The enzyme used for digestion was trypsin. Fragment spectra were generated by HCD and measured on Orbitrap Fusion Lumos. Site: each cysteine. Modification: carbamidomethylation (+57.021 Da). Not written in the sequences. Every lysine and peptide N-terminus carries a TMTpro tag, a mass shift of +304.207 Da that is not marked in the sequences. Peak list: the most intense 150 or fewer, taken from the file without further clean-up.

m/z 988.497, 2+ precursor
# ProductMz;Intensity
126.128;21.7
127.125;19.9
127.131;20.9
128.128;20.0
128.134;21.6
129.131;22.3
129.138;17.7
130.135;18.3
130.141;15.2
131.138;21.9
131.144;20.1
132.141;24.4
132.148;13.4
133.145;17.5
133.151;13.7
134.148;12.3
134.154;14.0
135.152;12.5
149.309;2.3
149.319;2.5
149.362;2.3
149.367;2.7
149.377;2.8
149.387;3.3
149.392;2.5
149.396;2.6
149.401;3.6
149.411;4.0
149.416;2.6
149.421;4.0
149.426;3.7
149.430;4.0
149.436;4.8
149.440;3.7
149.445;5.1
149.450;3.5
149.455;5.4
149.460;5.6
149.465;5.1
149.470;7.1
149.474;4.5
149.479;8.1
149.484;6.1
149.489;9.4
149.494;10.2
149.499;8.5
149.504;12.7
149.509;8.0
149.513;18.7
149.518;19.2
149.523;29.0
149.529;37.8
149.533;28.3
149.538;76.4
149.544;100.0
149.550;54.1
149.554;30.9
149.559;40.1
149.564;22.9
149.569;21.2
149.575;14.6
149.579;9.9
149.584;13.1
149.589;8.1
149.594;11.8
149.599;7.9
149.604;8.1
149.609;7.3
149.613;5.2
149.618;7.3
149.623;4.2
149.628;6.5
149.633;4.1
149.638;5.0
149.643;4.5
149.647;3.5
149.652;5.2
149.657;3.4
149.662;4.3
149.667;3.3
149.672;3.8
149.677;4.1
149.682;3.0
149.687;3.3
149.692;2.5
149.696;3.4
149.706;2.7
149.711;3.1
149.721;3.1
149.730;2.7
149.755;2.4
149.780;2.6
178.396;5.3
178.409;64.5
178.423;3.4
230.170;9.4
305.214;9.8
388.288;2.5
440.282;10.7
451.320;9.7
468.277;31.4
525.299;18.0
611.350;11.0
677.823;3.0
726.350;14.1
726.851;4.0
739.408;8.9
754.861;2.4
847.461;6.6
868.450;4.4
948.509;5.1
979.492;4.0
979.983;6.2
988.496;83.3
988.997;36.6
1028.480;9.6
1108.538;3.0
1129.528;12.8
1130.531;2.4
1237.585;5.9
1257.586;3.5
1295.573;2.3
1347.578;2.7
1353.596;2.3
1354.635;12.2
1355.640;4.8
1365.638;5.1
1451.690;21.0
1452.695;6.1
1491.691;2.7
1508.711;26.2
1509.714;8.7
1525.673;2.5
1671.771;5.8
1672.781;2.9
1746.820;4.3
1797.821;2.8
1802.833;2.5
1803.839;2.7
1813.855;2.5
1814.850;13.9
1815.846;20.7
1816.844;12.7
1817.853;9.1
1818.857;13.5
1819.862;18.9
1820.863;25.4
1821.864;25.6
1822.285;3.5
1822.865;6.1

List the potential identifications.
YGPPQTCEQCK
Confidence: 99%
Runners-up: nothing close

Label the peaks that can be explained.
tag reporter: 126.128
tag reporter: 127.125
tag reporter: 127.131
tag reporter: 128.128
tag reporter: 128.134
tag reporter: 129.131
tag reporter: 129.138
tag reporter: 130.135
tag reporter: 130.141
tag reporter: 131.138
tag reporter: 131.144
tag reporter: 132.141
tag reporter: 132.148
tag reporter: 133.145
tag reporter: 133.151
tag reporter: 134.148
tag reporter: 134.154
tag reporter: 135.152
tag ion: 305.214
a1: 440.282
y1: 451.320
b1: 468.277
b2: 525.299
y2: 611.350
y8++: 677.823
y9++: 726.350
y9++ isotope: 726.851
y3: 739.408
y10++: 754.861
b5: 847.461
y4: 868.450
b6: 948.509
precursor-H2O++: 979.492
precursor-NH3++: 979.983
precursor++: 988.496
precursor++ isotope: 988.997
y5: 1028.480
b7: 1108.538
y6: 1129.528
y6 isotope: 1130.531
b8: 1237.585
y7: 1257.586
y8: 1354.635
y8 isotope: 1355.640
b9: 1365.638
y9: 1451.690
y9 isotope: 1452.695
y10-NH3: 1491.691
y10: 1508.711
y10 isotope: 1509.714
b10: 1525.673

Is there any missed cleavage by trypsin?
None.

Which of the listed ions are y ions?
y1, y2, y3, y4, y5, y6, y7, y8, y9 and y10.

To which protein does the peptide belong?
Protein FAM76B (FAM76B, Q5HYJ3), residues 97 to 107.

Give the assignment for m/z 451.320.
m/z 451.320 is identified as y1, representing the last residue (K), charge 1+.